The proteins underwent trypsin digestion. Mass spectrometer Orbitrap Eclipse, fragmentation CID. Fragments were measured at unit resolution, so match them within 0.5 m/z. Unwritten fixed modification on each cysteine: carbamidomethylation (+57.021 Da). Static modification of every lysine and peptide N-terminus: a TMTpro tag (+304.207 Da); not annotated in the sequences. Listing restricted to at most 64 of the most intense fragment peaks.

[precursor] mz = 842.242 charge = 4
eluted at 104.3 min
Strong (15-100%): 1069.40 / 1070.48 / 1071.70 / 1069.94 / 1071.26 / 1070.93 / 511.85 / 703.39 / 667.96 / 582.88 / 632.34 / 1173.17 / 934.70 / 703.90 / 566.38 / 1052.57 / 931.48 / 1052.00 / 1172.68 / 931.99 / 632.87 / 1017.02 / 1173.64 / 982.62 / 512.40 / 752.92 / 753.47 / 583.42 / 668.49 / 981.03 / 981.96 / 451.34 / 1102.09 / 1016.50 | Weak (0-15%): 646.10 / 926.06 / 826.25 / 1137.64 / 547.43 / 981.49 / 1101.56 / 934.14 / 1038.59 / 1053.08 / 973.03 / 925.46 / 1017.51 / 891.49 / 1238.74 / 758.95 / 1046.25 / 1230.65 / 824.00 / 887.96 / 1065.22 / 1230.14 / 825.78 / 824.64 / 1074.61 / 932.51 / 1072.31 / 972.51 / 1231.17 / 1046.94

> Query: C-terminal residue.
K = lysine.

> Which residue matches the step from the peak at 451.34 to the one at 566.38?
The difference is 115.04, which corresponds to aspartate (D), residue mass 115.03.

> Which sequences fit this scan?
{"KGIDAAVAAVSEELLATARPIDDK": 0.99}

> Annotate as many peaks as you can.
451.34 y1; 511.85 b4++; 547.43 b5++; 566.38 y2; 582.88 b6++; 632.34 b7++; 646.10 y9++; 667.96 b8++; 703.39 b9++; 887.96 y13++; 891.49 y5; 925.46 b13++; 931.48 y14++; 981.03 y15++; 1017.02 y16++; 1038.59 b15++; 1052.57 y17++; 1074.61 b16++; 1102.09 y18++; 1172.68 y20++; 1230.65 y21++

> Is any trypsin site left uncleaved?
Count: 1. Location: after K1.

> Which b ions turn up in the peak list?
b4, b5, b6, b7, b8, b9, b13, b15 and b16.

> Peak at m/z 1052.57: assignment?
m/z 1052.57 is due to y17++, that is, the last 17 residues (AAVSEELLATARPIDDK), charge 2+.